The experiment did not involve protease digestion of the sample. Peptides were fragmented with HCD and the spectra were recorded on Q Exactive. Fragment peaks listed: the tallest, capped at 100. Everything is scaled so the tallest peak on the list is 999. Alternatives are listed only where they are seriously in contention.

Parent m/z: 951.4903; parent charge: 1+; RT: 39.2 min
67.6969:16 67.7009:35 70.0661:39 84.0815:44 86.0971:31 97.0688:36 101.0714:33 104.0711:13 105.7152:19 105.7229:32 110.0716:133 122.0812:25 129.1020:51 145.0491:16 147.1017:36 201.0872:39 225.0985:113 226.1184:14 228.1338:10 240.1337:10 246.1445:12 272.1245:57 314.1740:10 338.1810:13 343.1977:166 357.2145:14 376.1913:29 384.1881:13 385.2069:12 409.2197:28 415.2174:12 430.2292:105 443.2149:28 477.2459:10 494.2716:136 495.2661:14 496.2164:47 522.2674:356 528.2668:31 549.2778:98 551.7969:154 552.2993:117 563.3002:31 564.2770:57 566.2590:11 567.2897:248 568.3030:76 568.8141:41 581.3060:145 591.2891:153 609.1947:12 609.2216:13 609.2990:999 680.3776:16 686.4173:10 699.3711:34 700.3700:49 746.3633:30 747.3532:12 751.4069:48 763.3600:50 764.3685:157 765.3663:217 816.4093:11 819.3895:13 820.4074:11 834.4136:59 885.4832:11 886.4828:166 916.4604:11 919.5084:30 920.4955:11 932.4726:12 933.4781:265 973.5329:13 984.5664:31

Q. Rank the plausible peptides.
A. AEAIHSPQV
Confidence in the match: almost certain

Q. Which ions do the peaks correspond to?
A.
b6: 609.30
b5: 522.27
precursor-H2O: 933.48
y5: 567.29
y3: 343.20
b6-H2O: 591.29
a6: 581.31
a5: 494.27
Imm-H: 110.07
int HS: 225.10
y4: 430.23
y5-H2O: 549.28
b8: 834.41
b3: 272.12
y7: 751.41
Imm-P: 70.07
b2: 201.09
Imm-Q: 101.07
Imm-L/I: 86.10
int AIHS: 409.22
y6: 680.38
a4: 357.21
int PQ: 226.12
int IHS: 338.18
y2: 246.14
b4: 385.21
b8-H2O: 816.41
int EAI: 314.17
y2-H2O: 228.13

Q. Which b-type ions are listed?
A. b2, b3, b4, b5, b6 and b8.

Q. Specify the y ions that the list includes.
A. y2, y3, y4, y5, y6 and y7.

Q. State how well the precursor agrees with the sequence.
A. Error +0.9 ppm vs. calculated m/z 951.4894.

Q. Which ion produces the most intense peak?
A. Peak at m/z 609.2990, assigned b6: the first 6 residues (AEAIHS), charge 1+.